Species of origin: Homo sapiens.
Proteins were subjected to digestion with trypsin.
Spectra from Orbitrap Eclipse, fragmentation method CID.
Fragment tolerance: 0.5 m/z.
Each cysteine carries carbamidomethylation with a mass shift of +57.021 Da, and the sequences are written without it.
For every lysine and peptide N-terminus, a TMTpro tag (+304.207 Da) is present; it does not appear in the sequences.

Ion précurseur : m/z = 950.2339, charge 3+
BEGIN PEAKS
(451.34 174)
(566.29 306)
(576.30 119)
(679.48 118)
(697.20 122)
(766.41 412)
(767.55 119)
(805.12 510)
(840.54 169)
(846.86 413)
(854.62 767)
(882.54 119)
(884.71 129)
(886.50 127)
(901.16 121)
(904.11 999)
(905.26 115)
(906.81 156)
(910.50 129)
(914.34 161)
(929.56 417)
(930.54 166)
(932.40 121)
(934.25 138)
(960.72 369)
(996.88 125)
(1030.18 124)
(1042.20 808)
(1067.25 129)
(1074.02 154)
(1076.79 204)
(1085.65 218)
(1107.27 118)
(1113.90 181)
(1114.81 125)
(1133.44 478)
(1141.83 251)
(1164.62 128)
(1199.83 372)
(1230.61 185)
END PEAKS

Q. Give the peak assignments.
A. 451.34 (y(1)) | 566.29 (y(2)) | 679.48 (y(3)) | 766.41 (y(4)) | 929.56 (y(5)) | 576.30 (b(5)++) | 697.20 (b(7)++) | 805.12 (b(9)++) | 854.62 (b(10)++) | 904.11 (b(11)++) | 960.72 (b(12)++) | 1042.20 (b(13)++) | 1085.65 (b(14)++) | 1199.83 (b(16)++) | 840.54 (y(12)-H2O++) | 1076.79 (b(14)-H2O++) | 767.55 (y(4) M+1) | 930.54 (y(5) M+1)

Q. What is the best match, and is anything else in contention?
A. KISVDQITDVVLYSLDK
Probability correct: 99%

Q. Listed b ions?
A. b5, b7, b9, b10, b11, b12, b13, b14 and b16.